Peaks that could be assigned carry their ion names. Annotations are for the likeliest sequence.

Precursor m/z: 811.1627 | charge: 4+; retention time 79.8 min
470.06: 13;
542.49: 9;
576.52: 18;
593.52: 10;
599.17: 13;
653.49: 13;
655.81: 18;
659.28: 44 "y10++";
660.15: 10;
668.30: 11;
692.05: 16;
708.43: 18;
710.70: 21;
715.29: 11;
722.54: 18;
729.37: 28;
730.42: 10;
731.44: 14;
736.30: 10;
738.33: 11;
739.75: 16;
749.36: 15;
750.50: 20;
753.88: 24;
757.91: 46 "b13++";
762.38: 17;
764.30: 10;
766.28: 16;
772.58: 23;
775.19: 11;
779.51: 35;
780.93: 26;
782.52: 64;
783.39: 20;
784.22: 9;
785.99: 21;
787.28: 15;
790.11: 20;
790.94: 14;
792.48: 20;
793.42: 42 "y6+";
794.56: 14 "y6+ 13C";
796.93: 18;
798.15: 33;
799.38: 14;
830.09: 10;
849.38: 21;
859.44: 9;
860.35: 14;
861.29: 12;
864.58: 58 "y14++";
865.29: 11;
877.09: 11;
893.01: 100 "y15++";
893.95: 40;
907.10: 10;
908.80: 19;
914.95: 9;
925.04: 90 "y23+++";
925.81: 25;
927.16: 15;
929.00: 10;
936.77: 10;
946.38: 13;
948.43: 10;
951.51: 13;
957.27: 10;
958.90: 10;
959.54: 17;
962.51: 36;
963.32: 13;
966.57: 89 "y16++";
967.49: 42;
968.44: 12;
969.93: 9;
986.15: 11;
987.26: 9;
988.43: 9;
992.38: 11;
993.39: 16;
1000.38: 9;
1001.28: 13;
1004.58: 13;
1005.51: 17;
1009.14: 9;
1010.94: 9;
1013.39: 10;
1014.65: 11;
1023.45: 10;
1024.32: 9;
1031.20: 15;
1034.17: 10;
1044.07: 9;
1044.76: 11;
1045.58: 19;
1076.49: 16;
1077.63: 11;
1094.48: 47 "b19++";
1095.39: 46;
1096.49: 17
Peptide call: DPQEPIMKEEIFGPVLTVYVYPDDKYR
Certainty: 0.90
Molecular formula: C150H225N33O45S; Calculated mass: 3240.6053 Da; Backbone bonds with an ion: 7 of 26; Observed mass: 3240.622 Da; Order not shown by the fragments: D1-E4, P5-I11, P14-T17, V18-Y19, V20-Y21, P22-R27

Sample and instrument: Digested with trypsin. How were the ions fragmented? By CID. Expect fragment mass errors of up to 0.5 m/z.